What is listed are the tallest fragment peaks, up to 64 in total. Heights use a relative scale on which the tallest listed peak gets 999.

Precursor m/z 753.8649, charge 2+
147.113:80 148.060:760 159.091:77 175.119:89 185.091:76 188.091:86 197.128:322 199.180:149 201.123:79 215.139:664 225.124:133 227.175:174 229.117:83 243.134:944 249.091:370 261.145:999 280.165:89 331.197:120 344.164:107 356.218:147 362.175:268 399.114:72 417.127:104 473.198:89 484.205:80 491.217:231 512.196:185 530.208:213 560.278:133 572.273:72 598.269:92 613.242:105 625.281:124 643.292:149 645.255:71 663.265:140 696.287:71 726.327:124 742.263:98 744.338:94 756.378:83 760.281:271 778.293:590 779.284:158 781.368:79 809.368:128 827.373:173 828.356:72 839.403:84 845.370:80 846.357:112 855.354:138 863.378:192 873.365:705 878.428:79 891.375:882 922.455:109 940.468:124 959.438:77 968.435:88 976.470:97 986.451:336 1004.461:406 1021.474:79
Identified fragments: y1 (148.060); y2 (261.145); b2 (249.091); b3 (362.175); b4 (491.217); b6 (663.265); b7 (778.293); b8 (891.375); b9 (1004.461); y2-H2O (243.134); b2-CH4SO (185.091); b3-H2O (344.164); b6-H2O (645.255); b7-H2O (760.281); b8-CH4SO (827.373); b8-H2O (873.365); b9-CH4SO (940.468); b9-H2O (986.451); a8 (863.378); a9 (976.470); int TL-H2O (197.128); int LI-CO (199.180); int DL-CO (201.123); int TL (215.139); int LI (227.175); int DL (229.117); int ILE (356.218); int EGDD (417.127)
Interpretation: M(ox)TLEGDDLILEIE 0.99
Elemental formula: C64H107N13O26S; Calculated monoisotopic mass: 1505.7171 Da; Precursor error: -1.2 ppm; Cleavages seen: 9 of 12; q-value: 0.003; Protein match: Pyruvate carboxylase, mitochondrial (PC, P11498); Position in protein: 1166-1178; Peptide ends: one end was not made by the enzyme

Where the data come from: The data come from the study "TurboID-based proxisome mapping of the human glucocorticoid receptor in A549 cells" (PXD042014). The sample was taken from Homo sapiens. The protease here was trypsin. Spectra were recorded on Q Exactive HF using HCD fragmentation.